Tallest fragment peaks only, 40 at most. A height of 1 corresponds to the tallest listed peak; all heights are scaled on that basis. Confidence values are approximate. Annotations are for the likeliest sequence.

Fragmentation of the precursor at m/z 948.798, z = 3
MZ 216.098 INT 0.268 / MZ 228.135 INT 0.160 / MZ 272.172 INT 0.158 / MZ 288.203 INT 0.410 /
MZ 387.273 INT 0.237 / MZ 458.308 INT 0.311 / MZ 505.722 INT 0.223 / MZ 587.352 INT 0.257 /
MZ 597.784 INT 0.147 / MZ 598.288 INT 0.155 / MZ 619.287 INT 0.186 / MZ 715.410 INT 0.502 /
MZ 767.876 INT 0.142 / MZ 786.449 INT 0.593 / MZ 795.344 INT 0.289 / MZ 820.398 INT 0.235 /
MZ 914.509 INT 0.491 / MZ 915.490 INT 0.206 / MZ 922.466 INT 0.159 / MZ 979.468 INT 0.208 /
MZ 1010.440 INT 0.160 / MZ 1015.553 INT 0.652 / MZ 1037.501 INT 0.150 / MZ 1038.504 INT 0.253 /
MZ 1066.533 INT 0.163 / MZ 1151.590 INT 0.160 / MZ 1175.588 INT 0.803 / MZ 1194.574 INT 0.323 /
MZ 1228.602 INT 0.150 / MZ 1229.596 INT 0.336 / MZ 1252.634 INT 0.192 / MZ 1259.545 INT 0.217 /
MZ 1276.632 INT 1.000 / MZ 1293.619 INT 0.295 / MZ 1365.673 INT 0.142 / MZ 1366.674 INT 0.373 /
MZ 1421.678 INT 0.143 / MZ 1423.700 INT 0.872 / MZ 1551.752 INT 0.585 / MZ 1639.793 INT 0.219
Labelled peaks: 216.098 is int. SQ; 228.135 is int. NL; 288.203 is y2+; 387.273 is y3+; 458.308 is y4+; 587.352 is y5+; 597.784 is b11++; 598.288 is b11++ 13C; 715.410 is y6+; 767.876 is y13-NH3++; 786.449 is y7+; 795.344 is b7+; 914.509 is y8+; 979.468 is b9+; 1015.553 is y9+; 1175.588 is y10+; 1194.574 is b11+; 1276.632 is y11+; 1293.619 is b12+; 1421.678 is b13+; 1423.700 is y12+; 1551.752 is y13+
Putative IDs:
1) LAPDM[+15.9949]HNLASQVQFTC[+57.0215]TQAQEAVLR, 0.99
Modified residues: oxidation on M5 and carbamidomethylation on C16
Molecular formula: C120H194N36O40S2
Monoisotopic mass: 2843.3694 Da
Share of listed intensity explained: 71%
Cleavages seen: 15 of 24
Protein match: DUF1993 domain-containing protein (MXAN_2164, Q1DAD6)
Residues whose order the peaks leave open: L1-N7, L8-A9, S10-Q11, L24-R25

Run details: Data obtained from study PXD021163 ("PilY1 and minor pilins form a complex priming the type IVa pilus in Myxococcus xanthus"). The sample under study is from Myxococcus xanthus DK 1622. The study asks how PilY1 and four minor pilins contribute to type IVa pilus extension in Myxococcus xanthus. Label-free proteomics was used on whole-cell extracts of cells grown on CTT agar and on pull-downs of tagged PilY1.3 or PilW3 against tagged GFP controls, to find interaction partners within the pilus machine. The sample: strain: DK1622 derivative. The peptides come from proteins digested with trypsin. MS instrument: Q Exactive.